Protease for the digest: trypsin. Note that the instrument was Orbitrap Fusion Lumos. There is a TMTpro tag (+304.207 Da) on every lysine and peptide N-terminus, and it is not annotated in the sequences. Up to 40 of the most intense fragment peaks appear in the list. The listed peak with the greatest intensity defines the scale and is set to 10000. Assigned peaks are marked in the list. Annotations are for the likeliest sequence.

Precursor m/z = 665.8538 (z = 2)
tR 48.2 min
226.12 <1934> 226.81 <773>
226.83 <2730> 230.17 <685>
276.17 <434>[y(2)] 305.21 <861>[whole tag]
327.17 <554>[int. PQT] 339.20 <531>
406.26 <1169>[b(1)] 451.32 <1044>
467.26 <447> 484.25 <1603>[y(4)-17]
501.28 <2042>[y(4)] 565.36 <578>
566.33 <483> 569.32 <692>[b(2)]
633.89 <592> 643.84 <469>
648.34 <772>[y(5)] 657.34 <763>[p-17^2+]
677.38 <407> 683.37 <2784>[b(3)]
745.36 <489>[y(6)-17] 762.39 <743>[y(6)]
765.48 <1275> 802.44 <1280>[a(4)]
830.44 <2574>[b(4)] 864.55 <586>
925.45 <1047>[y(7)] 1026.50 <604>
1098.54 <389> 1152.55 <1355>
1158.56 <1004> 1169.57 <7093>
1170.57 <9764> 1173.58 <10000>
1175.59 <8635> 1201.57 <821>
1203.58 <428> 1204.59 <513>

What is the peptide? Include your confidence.
TYNFPQTR (0.99)

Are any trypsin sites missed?
Count: 0.